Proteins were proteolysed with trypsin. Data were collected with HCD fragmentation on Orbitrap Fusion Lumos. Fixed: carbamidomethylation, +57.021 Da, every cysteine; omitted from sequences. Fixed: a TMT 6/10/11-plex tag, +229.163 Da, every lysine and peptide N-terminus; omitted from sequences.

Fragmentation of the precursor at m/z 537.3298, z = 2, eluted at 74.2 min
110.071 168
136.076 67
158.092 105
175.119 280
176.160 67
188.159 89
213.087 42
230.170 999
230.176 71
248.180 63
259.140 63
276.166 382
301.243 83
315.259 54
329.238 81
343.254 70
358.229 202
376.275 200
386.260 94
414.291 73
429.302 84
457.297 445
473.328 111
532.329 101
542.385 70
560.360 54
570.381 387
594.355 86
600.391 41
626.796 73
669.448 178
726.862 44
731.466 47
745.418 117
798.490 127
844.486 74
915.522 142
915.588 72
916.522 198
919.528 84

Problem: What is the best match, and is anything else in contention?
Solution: VGAIVETR
Estimated confidence: very strong, 99%
Close rivals: none in contention

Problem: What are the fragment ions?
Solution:
158.092 y1-17
175.119 y1
230.170 tag ion
259.140 y2-17
276.166 y2
301.243 a1
329.238 b1
386.260 b2
429.302 a3
457.297 b3
542.385 a4
570.381 b4
669.448 b5
745.418 y7
798.490 b6

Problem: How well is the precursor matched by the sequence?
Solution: The theoretical value, m/z 537.3295, yields a relative error of +0.6 ppm.

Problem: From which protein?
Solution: AT-rich interactive domain-containing protein 4A (ARID4A, A0A8D1AQ47), residues 62 to 69; number of other genes with the same peptide: 1.

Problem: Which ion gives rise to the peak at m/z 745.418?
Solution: mz=745.418; ion=y7; description=the last 7 residues (GAIVETR), charge 1+